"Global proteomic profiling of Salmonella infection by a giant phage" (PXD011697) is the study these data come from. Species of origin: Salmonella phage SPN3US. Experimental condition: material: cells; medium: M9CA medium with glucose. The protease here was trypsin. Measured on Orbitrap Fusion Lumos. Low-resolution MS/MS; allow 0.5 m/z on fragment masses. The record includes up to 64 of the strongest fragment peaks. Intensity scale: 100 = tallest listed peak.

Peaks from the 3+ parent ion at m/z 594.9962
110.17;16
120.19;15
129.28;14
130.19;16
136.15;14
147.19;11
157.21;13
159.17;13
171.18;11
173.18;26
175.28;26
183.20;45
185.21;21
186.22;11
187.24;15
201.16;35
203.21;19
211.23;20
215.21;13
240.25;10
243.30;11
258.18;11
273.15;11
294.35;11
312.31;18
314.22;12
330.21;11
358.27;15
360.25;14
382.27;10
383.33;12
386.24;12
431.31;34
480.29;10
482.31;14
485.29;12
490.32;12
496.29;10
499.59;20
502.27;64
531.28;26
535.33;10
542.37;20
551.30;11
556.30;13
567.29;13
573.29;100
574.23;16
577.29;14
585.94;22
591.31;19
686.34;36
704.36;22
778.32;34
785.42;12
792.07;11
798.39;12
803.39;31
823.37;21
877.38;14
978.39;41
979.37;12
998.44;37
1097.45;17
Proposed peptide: AELEAK(+57.02)LADVLAAANAR [0.70]
Marked peaks: [(175.28, "y1"), (360.25, "y3"), (431.31, "y4"), (502.27, "y5"), (573.29, "y6"), (686.34, "y7"), (785.42, "y8"), (792.07, "y15^2"), (201.16, "b2"), (314.22, "b3"), (998.44, "b9"), (1097.45, "b10"), (556.30, "y6-NH3"), (183.20, "b2-H2O"), (496.29, "b5-H2O"), (173.18, "a2"), (574.23, "y6 13C")]